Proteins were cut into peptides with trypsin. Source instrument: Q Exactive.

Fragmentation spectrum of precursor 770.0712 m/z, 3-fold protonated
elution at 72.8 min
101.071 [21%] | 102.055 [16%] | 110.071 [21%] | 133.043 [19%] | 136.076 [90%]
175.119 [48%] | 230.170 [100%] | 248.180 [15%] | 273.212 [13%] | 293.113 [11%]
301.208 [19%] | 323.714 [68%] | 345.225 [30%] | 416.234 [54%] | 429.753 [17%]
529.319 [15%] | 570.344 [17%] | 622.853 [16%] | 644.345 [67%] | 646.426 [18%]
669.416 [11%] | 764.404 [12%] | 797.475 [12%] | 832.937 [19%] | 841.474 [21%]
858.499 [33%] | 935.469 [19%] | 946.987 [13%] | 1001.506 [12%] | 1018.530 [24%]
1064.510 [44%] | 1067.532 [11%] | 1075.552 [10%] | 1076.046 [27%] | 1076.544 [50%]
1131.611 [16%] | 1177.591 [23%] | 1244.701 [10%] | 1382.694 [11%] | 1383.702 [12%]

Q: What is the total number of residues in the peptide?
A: Number of residues: 15.

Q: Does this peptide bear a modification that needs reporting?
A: Yes. What should be reported: a TMT 6/10/11-plex tag on the N-terminus, carbamidomethylation on C10 and a TMT 6/10/11-plex tag on K14.

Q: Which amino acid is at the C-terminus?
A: It is arginine (R).

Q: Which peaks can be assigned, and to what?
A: y1 = 175.119; y3 = 646.426; y3++ = 323.714; y5 = 858.499; y5++ = 429.753; y6 = 1018.530; y7 = 1131.611; y8 = 1244.701; y8++ = 622.853; y11++ = 832.937; y13++ = 946.987; b1 = 301.208; b2 = 416.234; b3 = 529.319; b4 = 644.345; b6 = 935.469; b7 = 1064.510; b8 = 1177.591; y5-NH3 = 841.474; y6-NH3 = 1001.506; a1 = 273.212; precursor-NH3+++ = 764.404; internal YE = 293.113; Q immonium = 101.071; E immonium = 102.055; C(cam) immonium = 133.043; Y immonium = 136.076; cleaved tag = 230.170

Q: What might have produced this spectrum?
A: (+229.16)-ADLDQYELLC(+57.02)PDNK(+229.16)R, probability 0.99

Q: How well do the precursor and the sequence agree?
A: With a calculated m/z of 770.0718, the error comes to -0.7 ppm.

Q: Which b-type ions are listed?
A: b1, b2, b3, b4, b6, b7 and b8.

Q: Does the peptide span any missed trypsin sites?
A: 1 missed, following K14.

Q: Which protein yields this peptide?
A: Serotransferrin (INHCA, A0A8C0TKF4), residues 291 to 305; it is shared, with other genes numbering 1.